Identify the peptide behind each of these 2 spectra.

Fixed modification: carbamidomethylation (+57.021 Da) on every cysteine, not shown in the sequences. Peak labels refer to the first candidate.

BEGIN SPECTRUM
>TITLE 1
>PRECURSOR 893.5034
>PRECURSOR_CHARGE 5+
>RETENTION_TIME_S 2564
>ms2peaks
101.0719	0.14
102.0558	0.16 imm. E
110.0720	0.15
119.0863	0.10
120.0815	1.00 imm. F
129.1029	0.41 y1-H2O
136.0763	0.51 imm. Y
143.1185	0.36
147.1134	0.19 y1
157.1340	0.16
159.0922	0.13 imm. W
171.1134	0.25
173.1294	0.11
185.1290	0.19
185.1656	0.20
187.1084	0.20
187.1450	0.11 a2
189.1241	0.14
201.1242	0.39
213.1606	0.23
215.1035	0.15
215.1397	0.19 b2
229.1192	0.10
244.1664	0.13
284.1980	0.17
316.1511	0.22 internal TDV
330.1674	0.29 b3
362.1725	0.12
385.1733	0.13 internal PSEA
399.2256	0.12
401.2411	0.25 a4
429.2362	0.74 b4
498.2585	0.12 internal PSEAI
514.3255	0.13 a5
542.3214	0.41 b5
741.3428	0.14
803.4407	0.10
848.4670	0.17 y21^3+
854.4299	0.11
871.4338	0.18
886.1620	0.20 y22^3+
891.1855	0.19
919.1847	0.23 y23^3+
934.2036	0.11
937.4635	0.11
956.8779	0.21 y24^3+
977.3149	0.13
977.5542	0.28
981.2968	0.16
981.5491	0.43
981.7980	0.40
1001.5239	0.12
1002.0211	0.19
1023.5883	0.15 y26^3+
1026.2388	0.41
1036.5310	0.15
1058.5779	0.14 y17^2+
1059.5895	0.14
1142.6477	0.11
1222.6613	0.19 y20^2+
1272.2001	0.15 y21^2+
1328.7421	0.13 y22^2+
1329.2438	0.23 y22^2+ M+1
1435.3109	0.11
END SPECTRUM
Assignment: ITDVIPSEAINELTVLVLVNTIYFKGLWKSKFSPENTRK
P(correct): 0.90
Modifications: none; Neutral mass: 4462.481 Da; Residues the ladder does not order: I1-T2, P6-L13, T14-V15, N20-I22, Y23-R38

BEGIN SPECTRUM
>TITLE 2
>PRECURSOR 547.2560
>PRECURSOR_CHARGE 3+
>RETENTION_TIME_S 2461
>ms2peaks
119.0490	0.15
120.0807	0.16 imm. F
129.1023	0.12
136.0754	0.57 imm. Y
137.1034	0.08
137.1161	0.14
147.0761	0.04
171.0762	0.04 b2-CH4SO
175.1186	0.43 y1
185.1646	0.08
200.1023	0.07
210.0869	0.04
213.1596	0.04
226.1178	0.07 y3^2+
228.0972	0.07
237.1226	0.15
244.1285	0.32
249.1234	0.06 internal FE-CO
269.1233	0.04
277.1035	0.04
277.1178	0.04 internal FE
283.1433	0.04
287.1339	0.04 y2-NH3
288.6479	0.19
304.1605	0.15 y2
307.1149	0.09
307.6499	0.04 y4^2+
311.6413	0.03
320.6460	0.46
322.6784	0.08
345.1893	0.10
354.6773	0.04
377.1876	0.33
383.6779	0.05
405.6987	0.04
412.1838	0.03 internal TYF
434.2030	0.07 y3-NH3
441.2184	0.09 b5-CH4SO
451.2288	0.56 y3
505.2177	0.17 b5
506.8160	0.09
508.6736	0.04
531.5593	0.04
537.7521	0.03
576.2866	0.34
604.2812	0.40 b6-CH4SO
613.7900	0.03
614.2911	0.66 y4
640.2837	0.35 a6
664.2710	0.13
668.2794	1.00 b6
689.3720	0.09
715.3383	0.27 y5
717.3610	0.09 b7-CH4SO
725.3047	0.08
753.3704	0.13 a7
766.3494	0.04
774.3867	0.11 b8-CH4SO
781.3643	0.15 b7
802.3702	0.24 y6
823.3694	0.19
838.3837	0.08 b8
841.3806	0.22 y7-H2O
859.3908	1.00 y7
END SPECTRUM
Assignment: SM[Oxidation]RGGYIGSTYFER
P(correct): 0.99
Modifications: oxidation on M2; Neutral mass: 1638.746 Da; Residues the ladder does not order: S1-G5

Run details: Species: Homo sapiens. The digesting enzyme was trypsin. These are HCD spectra.